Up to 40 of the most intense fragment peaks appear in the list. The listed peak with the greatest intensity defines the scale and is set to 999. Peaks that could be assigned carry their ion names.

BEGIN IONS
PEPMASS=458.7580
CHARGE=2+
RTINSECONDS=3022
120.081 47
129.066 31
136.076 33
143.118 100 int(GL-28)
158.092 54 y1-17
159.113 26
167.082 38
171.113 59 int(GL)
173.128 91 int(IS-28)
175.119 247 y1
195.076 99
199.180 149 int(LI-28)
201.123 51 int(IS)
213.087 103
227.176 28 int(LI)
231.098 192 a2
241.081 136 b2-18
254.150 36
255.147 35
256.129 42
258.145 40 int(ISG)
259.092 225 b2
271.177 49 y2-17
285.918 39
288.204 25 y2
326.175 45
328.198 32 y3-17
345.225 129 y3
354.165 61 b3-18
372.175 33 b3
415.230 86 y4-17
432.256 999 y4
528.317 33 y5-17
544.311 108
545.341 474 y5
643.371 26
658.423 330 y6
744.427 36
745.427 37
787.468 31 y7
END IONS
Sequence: EELISGLR
P(correct): 99%
Monoisotopic mass: 915.5025 Da
Error: -1.2 ppm
Matched intensity: 82%
Bond coverage: 7 of 7
Protein match: MMS19 nucleotide excision repair protein (PTSG_05025, F2U9A6)
Residues: 207-214
Taxon: Salpingoeca rosetta
Stretches of unproven order: none

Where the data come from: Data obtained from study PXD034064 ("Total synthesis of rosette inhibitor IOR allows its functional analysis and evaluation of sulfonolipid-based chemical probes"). Protein digestion was performed with trypsin.